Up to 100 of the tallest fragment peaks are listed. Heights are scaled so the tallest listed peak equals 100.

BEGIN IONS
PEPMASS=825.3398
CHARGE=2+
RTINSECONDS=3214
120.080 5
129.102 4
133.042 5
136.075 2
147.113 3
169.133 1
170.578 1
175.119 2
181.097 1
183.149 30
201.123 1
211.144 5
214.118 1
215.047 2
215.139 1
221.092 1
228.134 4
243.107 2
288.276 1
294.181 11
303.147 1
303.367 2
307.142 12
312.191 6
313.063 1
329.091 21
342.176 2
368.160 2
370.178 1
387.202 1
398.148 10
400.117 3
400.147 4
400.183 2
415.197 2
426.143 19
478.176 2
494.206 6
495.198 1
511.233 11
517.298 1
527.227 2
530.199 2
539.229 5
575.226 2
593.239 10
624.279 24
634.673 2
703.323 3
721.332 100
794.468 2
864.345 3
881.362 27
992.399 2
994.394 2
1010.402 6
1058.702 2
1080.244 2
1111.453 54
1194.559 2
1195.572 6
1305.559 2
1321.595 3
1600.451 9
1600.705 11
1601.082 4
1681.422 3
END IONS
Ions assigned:
ion	m/z
y1	147.113
y2	307.142
y4	527.227
y5	624.279
y6	721.332
y7	881.362
y8	1010.402
y9	1111.453
y11	1321.595
b2	215.047
b3	329.091
b4	426.143
b5	539.229
y1-H2O	129.102
y8-H2O	992.399
a4	398.148
a5	511.233
int. PI-CO	183.149
int. PI	211.144
int. IT	215.139
int. GY	221.092
int. PIT-H2O	294.181
int. PIT	312.191
int. PPGY	415.197
int. PGYC(+57.02)	478.176
int. PPGYC(+57.02)	575.226
C(cam) immonium	133.042
Y immonium	136.075
Suggested sequence: C(+39.99)ANPITEC(+57.02)PPGYC(+57.02)K
Estimated probability: 75%
Neutral mass: 1648.665 Da

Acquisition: Taxonomy: Schistosoma mansoni. Sample details: material: esophageal fragment of adult worm; time: adult, 45 days after mouse infection. The digesting enzyme was trypsin. Instrument | Q Exactive HF.